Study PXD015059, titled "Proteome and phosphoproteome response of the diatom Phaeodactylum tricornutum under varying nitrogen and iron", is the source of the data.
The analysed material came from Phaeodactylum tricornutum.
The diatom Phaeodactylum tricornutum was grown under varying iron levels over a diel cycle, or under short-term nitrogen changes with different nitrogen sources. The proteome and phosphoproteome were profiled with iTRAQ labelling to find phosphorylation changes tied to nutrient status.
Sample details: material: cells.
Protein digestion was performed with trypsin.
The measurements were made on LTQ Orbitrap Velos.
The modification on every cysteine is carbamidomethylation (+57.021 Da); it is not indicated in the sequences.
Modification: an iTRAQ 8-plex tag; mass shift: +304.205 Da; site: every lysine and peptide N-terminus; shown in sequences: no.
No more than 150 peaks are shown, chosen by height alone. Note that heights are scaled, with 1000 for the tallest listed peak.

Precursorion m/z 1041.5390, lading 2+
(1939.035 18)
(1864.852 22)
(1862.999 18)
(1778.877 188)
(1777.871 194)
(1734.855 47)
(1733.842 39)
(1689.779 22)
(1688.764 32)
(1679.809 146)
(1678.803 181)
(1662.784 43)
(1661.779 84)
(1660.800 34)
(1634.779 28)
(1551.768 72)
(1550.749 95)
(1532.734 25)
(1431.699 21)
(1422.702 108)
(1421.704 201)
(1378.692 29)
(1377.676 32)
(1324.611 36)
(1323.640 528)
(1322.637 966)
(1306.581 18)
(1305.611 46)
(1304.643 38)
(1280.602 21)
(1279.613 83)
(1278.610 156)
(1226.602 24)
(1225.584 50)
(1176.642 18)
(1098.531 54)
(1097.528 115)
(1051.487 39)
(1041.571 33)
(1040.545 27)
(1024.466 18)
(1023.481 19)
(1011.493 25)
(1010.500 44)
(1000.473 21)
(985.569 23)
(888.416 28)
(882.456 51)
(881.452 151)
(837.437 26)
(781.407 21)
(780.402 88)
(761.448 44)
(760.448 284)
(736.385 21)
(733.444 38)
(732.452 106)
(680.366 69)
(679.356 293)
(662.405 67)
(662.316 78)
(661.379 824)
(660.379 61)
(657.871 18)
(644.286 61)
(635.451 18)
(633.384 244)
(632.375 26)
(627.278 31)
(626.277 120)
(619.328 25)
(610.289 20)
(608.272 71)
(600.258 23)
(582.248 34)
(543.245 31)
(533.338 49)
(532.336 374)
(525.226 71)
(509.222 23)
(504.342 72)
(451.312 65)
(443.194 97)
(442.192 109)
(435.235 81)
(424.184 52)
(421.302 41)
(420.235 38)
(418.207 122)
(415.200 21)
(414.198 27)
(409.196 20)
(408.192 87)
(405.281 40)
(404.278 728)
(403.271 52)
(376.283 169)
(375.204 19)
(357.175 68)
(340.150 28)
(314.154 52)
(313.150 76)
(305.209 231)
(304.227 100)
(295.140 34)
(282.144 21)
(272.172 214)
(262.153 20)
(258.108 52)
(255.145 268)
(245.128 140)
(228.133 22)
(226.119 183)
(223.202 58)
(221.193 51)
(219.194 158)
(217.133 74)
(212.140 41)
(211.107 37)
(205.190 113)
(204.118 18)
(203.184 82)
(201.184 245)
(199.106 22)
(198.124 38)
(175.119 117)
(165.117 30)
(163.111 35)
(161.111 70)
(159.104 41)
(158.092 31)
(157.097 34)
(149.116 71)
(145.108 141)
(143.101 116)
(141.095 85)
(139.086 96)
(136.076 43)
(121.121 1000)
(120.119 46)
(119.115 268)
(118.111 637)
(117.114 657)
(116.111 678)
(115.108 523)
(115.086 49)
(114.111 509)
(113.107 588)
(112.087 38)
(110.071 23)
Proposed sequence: VQEVPQSETTPFYPR, confident
Intensity explained: 73% | Cleavages seen: 13 of 14 | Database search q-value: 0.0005 | Species: Phaeodactylum tricornutum | Order not shown by the fragments: P11-F12
Labelled peaks:
reporter ion 121.12
y11 1322.64
b3 661.38
b1 404.28
reporter ion 116.11
reporter ion 117.11
reporter ion 118.11
reporter ion 113.11
y11 13C 1323.64
reporter ion 115.11
reporter ion 114.11
b2 532.34
y5 679.36
b4 760.45
reporter ion 119.12
y2-NH3 255.15
a3 633.38
y2 272.17
y12 1421.70
int PQ 226.12
y14 1678.80
a1 376.28
y7 881.45
y14 13C 1679.81
int PF 245.13
y3-NH3 418.21
y1 175.12
y9 1097.53
int PQSE 442.19
y12 13C 1422.70
a4 732.45
y13 1550.75
y6 780.40
int PFY 408.19
y14-NH3 1661.78
y3 435.24
int PQS 313.15
int PF-CO 217.13
a2 504.34
int QEV 357.18
int PQSETT 644.29
y9 13C 1098.53
int QE 258.11
y7 13C 882.46
y10 1225.58
b2 13C 533.34
y11-NH3 1305.61
reporter ion 120.12
y8 1010.50
b4 13C 761.45
immonium Y 136.08
y14-NH3 13C 1662.78
b1 13C 405.28
int PQ-CO 198.12
immonium R-NH3 112.09
int PQS-H2O 295.14
y14-H2O 1660.80
y1-NH3 158.09
y13-H2O 1532.73
b6 985.57
int TP 199.11
y6 13C 781.41
int PFY 13C 409.20